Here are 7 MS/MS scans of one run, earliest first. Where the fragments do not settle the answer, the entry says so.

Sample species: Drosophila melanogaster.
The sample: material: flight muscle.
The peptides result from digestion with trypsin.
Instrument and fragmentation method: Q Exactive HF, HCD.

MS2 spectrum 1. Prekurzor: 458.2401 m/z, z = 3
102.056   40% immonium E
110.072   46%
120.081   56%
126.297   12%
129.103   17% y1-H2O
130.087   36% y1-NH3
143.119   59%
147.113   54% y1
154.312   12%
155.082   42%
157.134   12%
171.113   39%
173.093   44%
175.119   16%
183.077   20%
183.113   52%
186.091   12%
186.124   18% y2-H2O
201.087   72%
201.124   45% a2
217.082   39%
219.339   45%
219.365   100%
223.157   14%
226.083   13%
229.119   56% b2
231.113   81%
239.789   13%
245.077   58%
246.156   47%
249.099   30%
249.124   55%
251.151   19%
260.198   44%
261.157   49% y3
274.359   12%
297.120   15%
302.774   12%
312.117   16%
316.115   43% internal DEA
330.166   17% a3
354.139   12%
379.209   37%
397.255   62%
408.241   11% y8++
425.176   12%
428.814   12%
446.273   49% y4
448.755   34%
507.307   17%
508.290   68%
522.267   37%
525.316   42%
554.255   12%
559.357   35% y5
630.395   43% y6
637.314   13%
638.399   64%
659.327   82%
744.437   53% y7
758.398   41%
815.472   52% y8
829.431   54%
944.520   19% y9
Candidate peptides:
1) LDEAEANALK(cam)GGK 75%

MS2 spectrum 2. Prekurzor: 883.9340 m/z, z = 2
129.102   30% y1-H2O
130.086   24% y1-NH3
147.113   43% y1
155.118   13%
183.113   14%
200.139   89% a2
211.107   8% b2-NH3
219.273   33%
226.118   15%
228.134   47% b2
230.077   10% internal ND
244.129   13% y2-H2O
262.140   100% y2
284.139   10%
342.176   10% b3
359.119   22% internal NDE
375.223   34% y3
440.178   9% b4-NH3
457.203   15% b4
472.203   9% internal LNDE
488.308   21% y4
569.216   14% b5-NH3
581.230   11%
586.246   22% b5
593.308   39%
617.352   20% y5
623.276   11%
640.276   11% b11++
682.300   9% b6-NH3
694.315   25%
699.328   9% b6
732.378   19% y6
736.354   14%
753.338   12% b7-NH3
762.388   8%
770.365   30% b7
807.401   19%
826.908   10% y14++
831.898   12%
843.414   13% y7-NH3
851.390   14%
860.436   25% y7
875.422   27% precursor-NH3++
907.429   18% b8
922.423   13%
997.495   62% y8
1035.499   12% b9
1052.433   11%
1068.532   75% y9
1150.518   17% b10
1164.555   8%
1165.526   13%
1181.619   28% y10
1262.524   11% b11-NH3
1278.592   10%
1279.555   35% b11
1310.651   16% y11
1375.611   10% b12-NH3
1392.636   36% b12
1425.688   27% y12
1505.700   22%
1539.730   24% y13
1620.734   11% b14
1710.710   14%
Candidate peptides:
1) NLNDEIAHQDELIN(deam)K 99%
Share of listed intensity explained: 77%
Backbone bonds with an ion: 14 of 14

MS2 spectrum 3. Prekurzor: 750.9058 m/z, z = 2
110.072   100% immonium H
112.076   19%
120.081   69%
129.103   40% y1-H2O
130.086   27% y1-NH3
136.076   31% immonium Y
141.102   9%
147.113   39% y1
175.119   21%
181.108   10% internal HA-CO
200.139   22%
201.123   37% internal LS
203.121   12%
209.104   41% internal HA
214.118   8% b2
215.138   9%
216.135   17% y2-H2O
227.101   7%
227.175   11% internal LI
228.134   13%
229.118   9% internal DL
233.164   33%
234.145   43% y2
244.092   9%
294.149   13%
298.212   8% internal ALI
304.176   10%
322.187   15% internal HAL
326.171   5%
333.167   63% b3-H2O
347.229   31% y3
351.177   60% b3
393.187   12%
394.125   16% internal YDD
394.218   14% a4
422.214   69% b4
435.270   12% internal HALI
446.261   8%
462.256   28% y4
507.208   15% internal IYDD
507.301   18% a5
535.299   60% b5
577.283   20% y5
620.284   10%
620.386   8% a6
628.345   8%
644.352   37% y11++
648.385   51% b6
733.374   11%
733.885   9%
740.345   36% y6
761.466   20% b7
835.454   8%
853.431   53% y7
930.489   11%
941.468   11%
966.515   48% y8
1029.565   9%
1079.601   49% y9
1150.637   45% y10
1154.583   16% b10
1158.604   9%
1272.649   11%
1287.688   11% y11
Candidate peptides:
1) GK(fo)HALIIYDDLSK 60%
2) (fo)-GKHALIIYDDLSK 30%
The fragments leave the site open.
Protein: ATP synthase subunit alpha, mitochondrial (blw, P35381)
Residues: 303-315

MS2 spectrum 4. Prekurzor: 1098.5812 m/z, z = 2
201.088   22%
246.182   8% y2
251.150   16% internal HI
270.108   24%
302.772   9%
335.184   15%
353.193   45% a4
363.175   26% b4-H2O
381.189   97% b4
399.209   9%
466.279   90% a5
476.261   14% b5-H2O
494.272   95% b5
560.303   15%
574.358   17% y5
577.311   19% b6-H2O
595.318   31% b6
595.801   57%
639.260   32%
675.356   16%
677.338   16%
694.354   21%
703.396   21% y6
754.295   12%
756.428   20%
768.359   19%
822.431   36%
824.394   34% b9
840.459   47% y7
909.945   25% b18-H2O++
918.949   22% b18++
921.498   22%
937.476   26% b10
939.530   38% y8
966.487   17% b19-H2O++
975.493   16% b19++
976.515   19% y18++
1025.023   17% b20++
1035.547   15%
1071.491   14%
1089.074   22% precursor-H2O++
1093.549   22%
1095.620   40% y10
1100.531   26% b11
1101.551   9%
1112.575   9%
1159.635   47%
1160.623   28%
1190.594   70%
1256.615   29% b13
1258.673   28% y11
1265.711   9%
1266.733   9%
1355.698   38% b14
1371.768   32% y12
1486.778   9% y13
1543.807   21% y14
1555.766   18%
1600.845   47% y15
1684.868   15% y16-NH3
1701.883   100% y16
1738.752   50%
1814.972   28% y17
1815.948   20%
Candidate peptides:
1) VGSHITGGDLYGVVHENTLVK with an M+1 precursor 99%
Share of listed intensity explained: 64%
Backbone bonds with an ion: 16 of 20
Protein: V-type proton ATPase catalytic subunit A isoform 1 (Vha68-1, P48602)
Residues: 140-160

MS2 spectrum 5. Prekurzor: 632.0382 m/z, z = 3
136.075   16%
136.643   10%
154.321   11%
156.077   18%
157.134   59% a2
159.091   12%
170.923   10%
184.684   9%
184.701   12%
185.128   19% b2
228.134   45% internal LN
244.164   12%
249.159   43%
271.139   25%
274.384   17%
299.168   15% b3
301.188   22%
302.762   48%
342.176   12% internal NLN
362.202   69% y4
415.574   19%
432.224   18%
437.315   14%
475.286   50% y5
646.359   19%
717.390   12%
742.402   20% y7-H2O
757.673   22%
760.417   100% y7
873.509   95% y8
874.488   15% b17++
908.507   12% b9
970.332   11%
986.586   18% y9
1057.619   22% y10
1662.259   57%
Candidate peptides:
1) ALNLNPTLALIEK(fo)LGGTK 90%
Share of listed intensity explained: 56%
Backbone bonds with an ion: 9 of 17

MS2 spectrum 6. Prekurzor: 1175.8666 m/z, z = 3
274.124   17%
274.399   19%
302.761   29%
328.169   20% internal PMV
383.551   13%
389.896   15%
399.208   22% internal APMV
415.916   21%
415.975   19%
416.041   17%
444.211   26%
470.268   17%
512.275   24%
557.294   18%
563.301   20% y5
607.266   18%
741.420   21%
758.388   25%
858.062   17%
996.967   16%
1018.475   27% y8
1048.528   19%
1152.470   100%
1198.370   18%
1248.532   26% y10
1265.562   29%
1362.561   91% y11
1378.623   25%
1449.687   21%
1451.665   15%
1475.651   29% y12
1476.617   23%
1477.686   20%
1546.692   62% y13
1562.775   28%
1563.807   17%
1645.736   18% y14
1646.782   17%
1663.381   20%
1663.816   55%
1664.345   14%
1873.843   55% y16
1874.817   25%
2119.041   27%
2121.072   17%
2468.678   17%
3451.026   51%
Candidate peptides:
1) FTISEVEC(cam)LGAC(cam)VNAPMVAINDDYYEDLTSK with an M+1 precursor 60%
2) FTISEVEC(cam)LGAC(cam)VN(deam)APMVAINDDYYEDLTSK 30%
A deamidated peptide is hard to tell from a heavier isotope of the unmodified one.
Protein: GH08937p (ND-24, Q7JYN2)
Residues: 189-219

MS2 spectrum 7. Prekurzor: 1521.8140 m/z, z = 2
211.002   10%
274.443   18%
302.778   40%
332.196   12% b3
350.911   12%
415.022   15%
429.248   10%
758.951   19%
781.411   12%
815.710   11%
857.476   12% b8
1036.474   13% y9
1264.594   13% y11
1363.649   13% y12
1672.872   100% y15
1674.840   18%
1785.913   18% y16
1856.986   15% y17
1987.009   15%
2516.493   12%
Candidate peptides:
1) LAFLNVQAAQEALPVIVDIMGEELGWSK with an M+1 precursor 90%
Share of listed intensity explained: 51%
Backbone bonds with an ion: 8 of 27
Protein: Glycerol-3-phosphate dehydrogenase (Gpo1, Q7K569)
Residues: 553-580